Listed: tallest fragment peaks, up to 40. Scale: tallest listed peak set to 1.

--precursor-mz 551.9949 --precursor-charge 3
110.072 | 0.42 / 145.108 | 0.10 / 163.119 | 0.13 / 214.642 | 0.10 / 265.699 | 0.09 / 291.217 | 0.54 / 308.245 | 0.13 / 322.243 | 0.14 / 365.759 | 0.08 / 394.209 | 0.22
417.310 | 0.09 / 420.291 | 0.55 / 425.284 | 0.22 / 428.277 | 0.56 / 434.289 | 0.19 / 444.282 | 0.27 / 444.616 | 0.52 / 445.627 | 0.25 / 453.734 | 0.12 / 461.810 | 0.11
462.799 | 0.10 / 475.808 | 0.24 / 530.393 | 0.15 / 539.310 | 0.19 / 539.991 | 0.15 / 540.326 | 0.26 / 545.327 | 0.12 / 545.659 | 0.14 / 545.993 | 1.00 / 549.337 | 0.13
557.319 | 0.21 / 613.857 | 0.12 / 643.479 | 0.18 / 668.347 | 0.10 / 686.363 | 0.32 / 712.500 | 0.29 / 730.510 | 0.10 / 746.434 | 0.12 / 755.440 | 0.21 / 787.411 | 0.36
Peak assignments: 291.217 is y1 +K[+144.1021] | 428.277 is y2 +H | 214.642 is y2++ | 557.319 is y3 +E | 686.363 is y4 +E | 787.411 is y5 +T | 394.209 is y5++ | 417.310 is b1 +[+144.1021]-K[+144.1021] | 530.393 is b2 +I | 265.699 is b2++ | 643.479 is b3 +L | 322.243 is b3++ | 730.510 is b4 +S | 365.759 is b4++ | 434.289 is b5++ +H | 549.337 is b7++ +TE | 613.857 is b8++ +E | 539.310 is y3-H2O | 668.347 is y4-H2O | 453.734 is y6-H2O++ | 712.500 is b4-H2O | 425.284 is b5-H2O++ | 475.808 is b6-H2O++ | 540.326 is b7-H2O++ | 545.993 is parent-H2O+++ | 110.072 is imm H
Top hit: [+144.1021]-K[+144.1021]ILSHTEEHK[+144.1021] (0.99)
PTMs: an iTRAQ 4-plex tag on the N-terminus, an iTRAQ 4-plex tag on K1 and an iTRAQ 4-plex tag on K10 | Chemical formula: C65[13C]9H124N19[15N]3O20 | Calculated monoisotopic mass: 1652.9575 Da | Explained intensity: 69% | Backbone bonds with an ion: 9 of 9 | Protein's organism: Homo sapiens

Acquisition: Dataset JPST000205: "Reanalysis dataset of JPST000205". The material is from Homo sapiens. Recorded for this sample: strain: HCT116; material: cells; health: colorectal cancer; itraq mix: metastatic clone (116, 117) vs non-metastatic parent clone (114, 115). Digestion protease: trypsin. Tandem mass spectra were obtained on LTQ Orbitrap Velos.